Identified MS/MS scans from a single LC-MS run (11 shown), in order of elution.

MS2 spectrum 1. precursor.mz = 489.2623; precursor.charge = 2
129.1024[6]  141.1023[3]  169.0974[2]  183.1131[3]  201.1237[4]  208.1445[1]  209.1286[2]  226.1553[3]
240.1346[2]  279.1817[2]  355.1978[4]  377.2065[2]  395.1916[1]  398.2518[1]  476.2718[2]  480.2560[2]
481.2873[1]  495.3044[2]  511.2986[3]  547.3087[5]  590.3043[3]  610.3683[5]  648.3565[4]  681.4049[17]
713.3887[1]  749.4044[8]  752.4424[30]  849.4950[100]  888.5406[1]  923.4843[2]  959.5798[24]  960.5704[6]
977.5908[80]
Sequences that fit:
1. EVTTAVTEK (very likely, 90%)
Chemical formula: C41H72N10O17
Fragment ions:
129.10 → y1-H2O
201.12 → a2
377.21 → y3
476.27 → y4
480.26 → prec-H2O++
547.31 → y5
648.36 → y6
749.40 → y7
Probably mixed in: KPAAVRPPAA, charge 2, m/z 489.30; its peaks: b2 226.16, y4 355.20, y5 511.30, y6 610.37, y7 681.40, y8 752.44, y9 849.50, b9 888.54

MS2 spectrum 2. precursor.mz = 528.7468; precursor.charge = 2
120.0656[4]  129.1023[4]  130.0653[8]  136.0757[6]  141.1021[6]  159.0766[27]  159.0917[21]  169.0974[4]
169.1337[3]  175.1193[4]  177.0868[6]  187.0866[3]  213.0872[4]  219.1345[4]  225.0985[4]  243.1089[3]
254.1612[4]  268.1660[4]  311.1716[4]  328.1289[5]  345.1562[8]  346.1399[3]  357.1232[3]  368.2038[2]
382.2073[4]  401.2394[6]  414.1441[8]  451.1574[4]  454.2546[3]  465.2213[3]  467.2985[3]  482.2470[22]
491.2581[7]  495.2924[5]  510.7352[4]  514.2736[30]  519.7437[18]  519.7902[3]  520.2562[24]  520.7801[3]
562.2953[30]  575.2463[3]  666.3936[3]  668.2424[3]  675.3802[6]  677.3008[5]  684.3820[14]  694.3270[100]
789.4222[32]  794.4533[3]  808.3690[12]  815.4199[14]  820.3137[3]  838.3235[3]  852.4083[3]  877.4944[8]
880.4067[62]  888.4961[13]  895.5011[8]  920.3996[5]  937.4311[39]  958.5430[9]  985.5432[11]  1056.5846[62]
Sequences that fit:
1. RPNNPDWGT (near certain, 99%)
Chemical formula: C45H65N15O15
Fragment ions:
120.07 → y1
159.08 → y2-H2O
159.09 → immonium W
177.09 → y2
213.09 → int PD
254.16 → b2
345.16 → y3-H2O
368.20 → b3
454.25 → a4
465.22 → b4-NH3
482.25 → b4
519.74 → prec-H2O++
575.25 → y5
677.30 → b6-NH3
694.33 → b6
852.41 → a7
880.41 → b7
920.40 → b8-NH3
937.43 → b8

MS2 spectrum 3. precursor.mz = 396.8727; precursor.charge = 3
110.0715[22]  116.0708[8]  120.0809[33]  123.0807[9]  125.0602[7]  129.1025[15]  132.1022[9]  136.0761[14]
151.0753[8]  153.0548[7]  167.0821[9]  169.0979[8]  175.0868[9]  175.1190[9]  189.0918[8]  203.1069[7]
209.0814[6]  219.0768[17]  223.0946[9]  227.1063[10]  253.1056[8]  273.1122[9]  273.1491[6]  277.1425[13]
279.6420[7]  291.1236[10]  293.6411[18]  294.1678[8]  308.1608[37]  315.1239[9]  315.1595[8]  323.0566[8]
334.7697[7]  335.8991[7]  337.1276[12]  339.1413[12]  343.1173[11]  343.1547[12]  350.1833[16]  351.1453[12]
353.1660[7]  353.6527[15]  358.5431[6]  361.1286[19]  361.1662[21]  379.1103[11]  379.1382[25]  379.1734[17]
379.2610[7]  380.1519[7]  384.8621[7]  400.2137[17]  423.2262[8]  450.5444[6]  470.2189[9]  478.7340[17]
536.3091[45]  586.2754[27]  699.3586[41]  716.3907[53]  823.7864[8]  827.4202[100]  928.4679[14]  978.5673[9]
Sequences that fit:
1. HRYELQETL (near certain, 99%)
Chemical formula: C52H81N15O17
Fragment ions:
110.07 → immonium H
132.10 → y1
136.08 → immonium Y
277.14 → b2-NH3
293.64 → b4++
294.17 → b2
350.18 → b5++
470.22 → b7-NH3++
478.73 → b7++
586.28 → b4
699.36 → b5
827.42 → b6

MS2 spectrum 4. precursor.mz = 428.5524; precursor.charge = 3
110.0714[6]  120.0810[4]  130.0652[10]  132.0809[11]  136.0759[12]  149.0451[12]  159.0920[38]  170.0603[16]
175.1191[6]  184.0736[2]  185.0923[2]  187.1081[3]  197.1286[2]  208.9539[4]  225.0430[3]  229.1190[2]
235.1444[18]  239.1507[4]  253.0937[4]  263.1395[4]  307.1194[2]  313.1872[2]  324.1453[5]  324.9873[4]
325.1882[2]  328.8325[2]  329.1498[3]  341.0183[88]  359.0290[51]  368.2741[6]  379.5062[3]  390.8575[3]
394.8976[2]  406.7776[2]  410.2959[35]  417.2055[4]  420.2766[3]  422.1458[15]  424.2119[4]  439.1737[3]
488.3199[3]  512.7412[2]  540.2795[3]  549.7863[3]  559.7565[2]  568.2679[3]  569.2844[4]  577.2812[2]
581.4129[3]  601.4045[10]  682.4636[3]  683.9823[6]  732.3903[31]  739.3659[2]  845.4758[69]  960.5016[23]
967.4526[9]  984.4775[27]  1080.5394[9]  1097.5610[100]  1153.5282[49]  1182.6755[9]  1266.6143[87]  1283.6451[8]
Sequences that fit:
1. WHDSRRWQL (near certain, 99%)
Chemical formula: C58H82N20O14
Fragment ions:
110.07 → immonium H
159.09 → immonium W
324.15 → b2
439.17 → b3
540.28 → y8-H2O++
568.27 → b8-NH3++
845.48 → y6
960.50 → y7
1080.54 → y8-NH3
1097.56 → y8
1283.65 → prec

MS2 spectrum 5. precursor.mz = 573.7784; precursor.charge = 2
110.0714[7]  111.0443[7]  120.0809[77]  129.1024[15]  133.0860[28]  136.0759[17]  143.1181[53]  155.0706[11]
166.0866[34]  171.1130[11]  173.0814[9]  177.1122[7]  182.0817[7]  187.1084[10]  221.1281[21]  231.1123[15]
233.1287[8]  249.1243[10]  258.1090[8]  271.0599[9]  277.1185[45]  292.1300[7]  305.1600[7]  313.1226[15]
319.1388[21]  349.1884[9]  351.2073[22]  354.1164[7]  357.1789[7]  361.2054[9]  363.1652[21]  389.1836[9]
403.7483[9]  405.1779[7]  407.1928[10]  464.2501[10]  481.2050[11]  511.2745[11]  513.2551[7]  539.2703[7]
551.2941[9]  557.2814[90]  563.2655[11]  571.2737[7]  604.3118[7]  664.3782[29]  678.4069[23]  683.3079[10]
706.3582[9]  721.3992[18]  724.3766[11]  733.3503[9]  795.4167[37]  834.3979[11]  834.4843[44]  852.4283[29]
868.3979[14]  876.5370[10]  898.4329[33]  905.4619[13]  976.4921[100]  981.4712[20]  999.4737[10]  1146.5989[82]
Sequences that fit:
1. FTKSPYQEF (near certain, 99%)
Chemical formula: C55H75N11O16
Fragment ions:
120.08 → immonium F
136.08 → immonium Y
166.09 → y1
221.13 → a2
231.11 → b2-H2O
249.12 → b2
277.12 → y2-H2O
389.18 → int PYQ
405.18 → y3-H2O
464.25 → b4
683.31 → y5
706.36 → b6-H2O
724.38 → b6
852.43 → b7
898.43 → y7
981.47 → b8
999.47 → y8

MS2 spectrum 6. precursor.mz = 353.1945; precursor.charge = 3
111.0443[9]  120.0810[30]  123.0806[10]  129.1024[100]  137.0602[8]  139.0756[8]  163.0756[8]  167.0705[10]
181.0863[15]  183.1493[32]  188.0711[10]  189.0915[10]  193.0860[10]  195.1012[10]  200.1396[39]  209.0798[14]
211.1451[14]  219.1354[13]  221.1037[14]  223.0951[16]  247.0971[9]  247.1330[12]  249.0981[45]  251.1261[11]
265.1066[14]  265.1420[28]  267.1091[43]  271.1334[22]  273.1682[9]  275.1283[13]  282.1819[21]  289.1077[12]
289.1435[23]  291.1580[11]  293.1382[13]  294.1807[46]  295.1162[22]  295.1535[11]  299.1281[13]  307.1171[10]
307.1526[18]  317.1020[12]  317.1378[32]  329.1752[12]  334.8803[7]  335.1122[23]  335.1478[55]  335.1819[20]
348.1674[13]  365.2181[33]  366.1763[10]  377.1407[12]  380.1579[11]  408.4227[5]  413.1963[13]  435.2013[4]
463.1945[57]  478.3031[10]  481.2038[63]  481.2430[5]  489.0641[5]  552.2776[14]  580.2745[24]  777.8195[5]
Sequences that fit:
1. EHVDVIAKF (near certain, 99%)
Chemical formula: C49H76N12O14
Fragment ions:
120.08 → immonium F
249.10 → b2-H2O
267.11 → b2
294.18 → y2
348.17 → b3-H2O
365.22 → y3
366.18 → b3
463.19 → b4-H2O
478.30 → y4
481.20 → b4
552.28 → a5
580.27 → b5

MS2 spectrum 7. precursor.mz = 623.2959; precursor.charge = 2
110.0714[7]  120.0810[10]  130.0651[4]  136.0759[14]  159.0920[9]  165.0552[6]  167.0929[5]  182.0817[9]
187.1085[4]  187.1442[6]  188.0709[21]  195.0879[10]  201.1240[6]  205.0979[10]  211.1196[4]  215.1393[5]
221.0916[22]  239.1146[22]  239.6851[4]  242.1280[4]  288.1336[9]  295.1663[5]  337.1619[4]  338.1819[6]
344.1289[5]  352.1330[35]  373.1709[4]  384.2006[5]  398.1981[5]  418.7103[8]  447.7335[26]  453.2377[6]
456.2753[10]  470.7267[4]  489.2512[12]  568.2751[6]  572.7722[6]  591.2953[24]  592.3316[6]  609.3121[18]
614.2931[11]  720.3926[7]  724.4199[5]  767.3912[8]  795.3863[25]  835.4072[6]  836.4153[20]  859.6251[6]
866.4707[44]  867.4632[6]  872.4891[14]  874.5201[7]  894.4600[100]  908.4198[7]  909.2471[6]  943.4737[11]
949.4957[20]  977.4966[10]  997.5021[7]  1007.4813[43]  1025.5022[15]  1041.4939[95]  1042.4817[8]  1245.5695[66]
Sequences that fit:
1. THVRDWVM[Oxidation]W (near certain, 99%)
Chemical formula: C57H80N16O14S
Fragment ions:
110.07 → immonium H
159.09 → immonium W
205.10 → y1
211.12 → a2
239.11 → b2
288.13 → y2-CH4SO
338.18 → b3
352.13 → y2
398.20 → b6++
447.73 → b7++
572.77 → y8++
591.30 → b5-H2O
609.31 → b5
614.29 → prec-H2O++
767.39 → a6
795.39 → b6
866.47 → a7
894.46 → b7
943.47 → y7-CH4SO
977.50 → b8-CH4SO
1007.48 → y7
1041.49 → b8

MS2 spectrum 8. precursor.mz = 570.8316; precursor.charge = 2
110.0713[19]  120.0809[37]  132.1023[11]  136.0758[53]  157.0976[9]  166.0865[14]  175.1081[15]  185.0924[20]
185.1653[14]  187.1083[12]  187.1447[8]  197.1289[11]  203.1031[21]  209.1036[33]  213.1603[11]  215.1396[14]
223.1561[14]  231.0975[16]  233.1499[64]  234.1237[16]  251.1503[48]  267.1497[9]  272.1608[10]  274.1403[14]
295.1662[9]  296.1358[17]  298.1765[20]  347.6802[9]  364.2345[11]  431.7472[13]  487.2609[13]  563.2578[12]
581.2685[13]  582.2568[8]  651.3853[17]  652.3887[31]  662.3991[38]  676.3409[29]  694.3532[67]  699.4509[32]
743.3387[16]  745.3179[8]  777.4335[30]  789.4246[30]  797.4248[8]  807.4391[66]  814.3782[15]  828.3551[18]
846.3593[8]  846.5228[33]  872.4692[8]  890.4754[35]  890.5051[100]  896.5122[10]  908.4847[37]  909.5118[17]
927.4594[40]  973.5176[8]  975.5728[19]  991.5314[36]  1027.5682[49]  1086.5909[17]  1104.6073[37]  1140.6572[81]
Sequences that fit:
1. LHIDQRLVF (near certain, 99%)
Chemical formula: C53H85N15O13
Fragment ions:
110.07 → immonium H
120.08 → immonium F
166.09 → y1
223.16 → a2
251.15 → b2
364.23 → b3
662.40 → y5
890.51 → y7
975.57 → b8
1027.57 → y8
1140.66 → prec

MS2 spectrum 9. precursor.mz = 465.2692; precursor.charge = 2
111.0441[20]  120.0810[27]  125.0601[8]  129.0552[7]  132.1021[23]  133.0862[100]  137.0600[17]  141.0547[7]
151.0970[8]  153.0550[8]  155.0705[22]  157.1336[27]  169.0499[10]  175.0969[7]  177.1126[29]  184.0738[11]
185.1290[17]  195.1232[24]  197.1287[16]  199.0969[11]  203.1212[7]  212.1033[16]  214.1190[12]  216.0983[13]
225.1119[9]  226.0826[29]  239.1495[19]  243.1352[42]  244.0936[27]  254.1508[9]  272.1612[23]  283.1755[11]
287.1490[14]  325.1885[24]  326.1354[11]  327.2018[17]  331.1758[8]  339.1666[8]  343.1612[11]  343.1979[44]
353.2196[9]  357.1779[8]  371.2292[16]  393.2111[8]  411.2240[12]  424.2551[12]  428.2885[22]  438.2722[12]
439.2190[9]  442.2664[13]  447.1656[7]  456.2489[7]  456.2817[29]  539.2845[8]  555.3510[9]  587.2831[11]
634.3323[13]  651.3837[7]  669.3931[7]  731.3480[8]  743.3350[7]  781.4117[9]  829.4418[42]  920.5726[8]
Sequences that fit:
1. IASAIVNEL (near certain, 99%)
Chemical formula: C41H72N10O14
Fragment ions:
132.10 → y1
157.13 → a2
185.13 → b2
243.14 → y2-H2O
254.15 → b3-H2O
272.16 → b3
325.19 → b4-H2O
327.20 → int IVN
343.16 → int VNE
343.20 → b4
357.18 → y3-H2O
371.23 → int SAIV
428.29 → a5
438.27 → b5-H2O
456.25 → y4-H2O
456.28 → b5
555.35 → b6
651.38 → b7-H2O
669.39 → b7
781.41 → b8-NH3

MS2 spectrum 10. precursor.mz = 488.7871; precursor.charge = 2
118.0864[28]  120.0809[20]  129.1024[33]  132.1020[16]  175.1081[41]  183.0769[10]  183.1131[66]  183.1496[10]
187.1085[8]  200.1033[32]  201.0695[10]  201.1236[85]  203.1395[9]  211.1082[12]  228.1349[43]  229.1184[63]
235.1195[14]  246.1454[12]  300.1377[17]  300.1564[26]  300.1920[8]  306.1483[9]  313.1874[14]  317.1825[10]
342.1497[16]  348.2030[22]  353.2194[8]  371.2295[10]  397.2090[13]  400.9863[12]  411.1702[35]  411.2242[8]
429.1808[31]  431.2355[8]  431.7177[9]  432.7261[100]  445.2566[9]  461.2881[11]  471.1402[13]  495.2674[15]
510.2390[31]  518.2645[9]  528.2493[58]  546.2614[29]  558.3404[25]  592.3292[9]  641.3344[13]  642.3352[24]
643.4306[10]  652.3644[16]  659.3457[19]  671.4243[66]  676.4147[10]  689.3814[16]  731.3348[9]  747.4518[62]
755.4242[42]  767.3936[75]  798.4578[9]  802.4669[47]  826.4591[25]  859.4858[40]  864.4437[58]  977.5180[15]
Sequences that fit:
1. IPHPLIMGV (near certain, 99%)
Chemical formula: C46H77N11O10S
Fragment ions:
118.09 → y1
175.11 → y2
183.15 → a2
306.15 → y3
348.20 → b3
445.26 → b4
558.34 → b5
643.43 → a6
671.42 → b6
802.47 → b7
859.49 → b8

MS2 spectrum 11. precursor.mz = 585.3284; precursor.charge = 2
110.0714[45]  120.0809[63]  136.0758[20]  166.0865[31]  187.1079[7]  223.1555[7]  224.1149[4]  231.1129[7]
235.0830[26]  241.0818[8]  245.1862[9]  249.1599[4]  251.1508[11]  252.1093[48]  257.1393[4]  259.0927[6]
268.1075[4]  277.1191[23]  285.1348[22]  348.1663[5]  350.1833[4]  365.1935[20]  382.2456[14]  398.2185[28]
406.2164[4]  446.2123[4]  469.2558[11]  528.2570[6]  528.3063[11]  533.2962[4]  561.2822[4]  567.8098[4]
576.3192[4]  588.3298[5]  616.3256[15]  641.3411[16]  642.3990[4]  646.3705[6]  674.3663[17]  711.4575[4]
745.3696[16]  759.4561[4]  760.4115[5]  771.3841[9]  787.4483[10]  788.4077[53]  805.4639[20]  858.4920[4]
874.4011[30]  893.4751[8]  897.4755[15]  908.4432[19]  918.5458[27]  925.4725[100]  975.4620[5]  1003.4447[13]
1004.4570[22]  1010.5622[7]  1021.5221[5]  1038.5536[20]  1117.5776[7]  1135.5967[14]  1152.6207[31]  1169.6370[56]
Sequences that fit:
1. NHLYLFHLI (near certain, 99%)
Chemical formula: C58H84N14O12
Fragment ions:
110.07 → immonium H
120.08 → immonium F
136.08 → immonium Y
223.16 → int HL-CO
224.11 → a2
235.08 → b2-NH3
245.19 → y2
251.15 → int HL
252.11 → b2
348.17 → b3-NH3
365.19 → b3
382.25 → y3
528.26 → b4
528.31 → y8++
561.28 → int YLFH
576.32 → prec-H2O++
641.34 → b5
642.40 → y5
760.41 → a6
771.38 → b6-NH3
788.41 → b6
805.46 → y6
897.48 → a7
908.44 → b7-NH3
918.55 → y7
925.47 → b7
1010.56 → a8
1021.52 → b8-NH3
1038.55 → b8
Probably mixed in: FHLAFEEEF, charge 2, m/z 584.77; its peaks: y1 166.09, b2 285.13, b3 398.22, b4 469.26, b5 616.33, b6 745.37

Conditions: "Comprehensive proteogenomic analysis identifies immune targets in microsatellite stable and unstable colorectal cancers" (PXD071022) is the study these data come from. Taxonomy: Homo sapiens. The sample: material: primary tumor tissue (colon); clinical group: colorectal adenocarcinoma; extract: HLA class I peptides (W6/32 immunoprecipitation). Prep note: protease digestion skipped. The data come from Orbitrap Ascend.